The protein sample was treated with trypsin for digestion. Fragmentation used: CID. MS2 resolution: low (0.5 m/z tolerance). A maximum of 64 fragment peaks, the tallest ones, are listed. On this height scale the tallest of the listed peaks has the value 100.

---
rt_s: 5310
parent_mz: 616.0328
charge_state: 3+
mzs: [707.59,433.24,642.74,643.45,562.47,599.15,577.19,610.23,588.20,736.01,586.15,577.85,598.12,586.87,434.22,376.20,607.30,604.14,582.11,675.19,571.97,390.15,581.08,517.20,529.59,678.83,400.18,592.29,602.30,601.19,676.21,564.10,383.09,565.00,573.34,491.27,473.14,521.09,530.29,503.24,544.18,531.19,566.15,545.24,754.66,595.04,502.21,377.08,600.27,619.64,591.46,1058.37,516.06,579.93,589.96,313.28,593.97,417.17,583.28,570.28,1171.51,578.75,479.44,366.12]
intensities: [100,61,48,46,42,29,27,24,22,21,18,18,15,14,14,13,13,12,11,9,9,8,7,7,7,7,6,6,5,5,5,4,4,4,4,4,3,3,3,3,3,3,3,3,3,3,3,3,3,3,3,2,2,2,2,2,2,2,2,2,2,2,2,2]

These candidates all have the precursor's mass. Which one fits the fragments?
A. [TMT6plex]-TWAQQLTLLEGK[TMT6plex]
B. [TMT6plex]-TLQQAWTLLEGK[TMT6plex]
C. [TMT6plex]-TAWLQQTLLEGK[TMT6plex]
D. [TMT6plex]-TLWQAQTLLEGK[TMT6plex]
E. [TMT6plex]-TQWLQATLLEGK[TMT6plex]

Option A.

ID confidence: 99%
Fragment annotation: y1 = 376.20; y2 = 433.24; y3 = 562.47; b2 = 517.20; b3 = 588.20; b8 = 1171.51; b8++ = 586.15; b9++ = 642.74; b10++ = 707.59; b11++ = 736.01; b3-H2O = 570.28; b8-H2O++ = 577.19; precursor-H2O+++ = 610.23; y1 13C = 377.08; y2 13C = 434.22